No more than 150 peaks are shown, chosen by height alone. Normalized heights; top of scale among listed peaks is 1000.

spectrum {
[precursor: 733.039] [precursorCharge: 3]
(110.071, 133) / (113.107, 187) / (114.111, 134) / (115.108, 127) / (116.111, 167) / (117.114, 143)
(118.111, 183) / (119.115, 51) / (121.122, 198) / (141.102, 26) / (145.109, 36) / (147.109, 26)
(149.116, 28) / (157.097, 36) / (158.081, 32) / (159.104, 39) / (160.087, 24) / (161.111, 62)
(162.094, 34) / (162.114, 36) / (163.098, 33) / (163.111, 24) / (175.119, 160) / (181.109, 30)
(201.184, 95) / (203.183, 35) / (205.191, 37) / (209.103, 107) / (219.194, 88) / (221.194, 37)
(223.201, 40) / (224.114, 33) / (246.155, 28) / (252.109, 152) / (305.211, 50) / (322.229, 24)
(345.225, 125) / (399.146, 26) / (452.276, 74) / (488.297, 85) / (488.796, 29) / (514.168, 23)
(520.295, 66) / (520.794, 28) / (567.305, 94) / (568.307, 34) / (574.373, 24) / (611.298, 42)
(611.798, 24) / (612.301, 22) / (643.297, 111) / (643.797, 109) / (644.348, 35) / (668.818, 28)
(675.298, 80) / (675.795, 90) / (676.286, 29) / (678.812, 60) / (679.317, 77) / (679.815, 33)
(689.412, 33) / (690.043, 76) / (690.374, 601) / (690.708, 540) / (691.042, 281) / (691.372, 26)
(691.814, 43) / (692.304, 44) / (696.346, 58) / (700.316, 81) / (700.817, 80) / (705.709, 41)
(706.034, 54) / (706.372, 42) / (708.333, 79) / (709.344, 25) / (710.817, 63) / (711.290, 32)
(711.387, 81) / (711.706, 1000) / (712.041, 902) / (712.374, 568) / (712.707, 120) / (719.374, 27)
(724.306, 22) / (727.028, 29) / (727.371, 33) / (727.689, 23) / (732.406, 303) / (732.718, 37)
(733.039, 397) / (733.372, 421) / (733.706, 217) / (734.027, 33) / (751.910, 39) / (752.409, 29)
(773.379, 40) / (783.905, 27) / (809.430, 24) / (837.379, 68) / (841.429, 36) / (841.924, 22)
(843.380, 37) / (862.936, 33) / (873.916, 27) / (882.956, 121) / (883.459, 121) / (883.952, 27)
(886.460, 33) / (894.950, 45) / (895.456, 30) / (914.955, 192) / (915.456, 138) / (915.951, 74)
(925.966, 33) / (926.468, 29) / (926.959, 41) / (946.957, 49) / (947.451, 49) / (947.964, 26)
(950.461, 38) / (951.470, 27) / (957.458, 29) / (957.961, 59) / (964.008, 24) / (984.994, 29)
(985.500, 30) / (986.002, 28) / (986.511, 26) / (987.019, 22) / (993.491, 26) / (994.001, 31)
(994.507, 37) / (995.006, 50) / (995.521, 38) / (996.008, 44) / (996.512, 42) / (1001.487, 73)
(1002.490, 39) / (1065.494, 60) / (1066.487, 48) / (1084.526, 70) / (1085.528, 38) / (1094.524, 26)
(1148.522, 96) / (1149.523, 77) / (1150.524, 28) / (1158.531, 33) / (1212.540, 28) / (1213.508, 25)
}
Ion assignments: 711.706 precursor-64^3; 712.041 precursor-64^3 iso1; 712.374 precursor-64^3 iso2; 733.372 precursor^3 iso1; 733.039 precursor^3; 733.706 precursor^3 iso2; 121.122 reporter; 113.107 reporter; 118.111 reporter; 116.111 reporter; 175.119 y1; 117.114 reporter; 114.111 reporter; 115.108 reporter; 345.225 y3; 712.707 precursor-64^3 iso3; 567.305 b2; 488.297 y6-64^2; 452.276 b1; 520.295 y6^2; 696.346 b3; 119.115 reporter; 305.211 whole tag; 926.959 b10^2; 843.380 b4; 568.307 b2 iso1; 1158.531 b7; 727.028 precursor-18^3; 488.796 y6-64^2 iso1; 246.155 y2; 520.794 y6^2 iso1; 1094.524 b7-64
Top candidate: (+304.21)-FDEM(+15.99)VTDM(+15.99)K(+304.21)DVAR, high
Chemical formula: C79[13C]14H153N23[15N]2O31S2
Monoisotopic mass: 2196.1016 Da
Share of listed intensity explained: 45%
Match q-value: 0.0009
Protein's organism: Phaeodactylum tricornutum
Residues whose order the peaks leave open: V5-D7, M8-D10

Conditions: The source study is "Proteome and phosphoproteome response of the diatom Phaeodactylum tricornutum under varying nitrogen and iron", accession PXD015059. Sampled organism(s): Phaeodactylum tricornutum. The sample: material: cells. Digestion enzyme: trypsin. The mass spectrometer was LTQ Orbitrap Velos.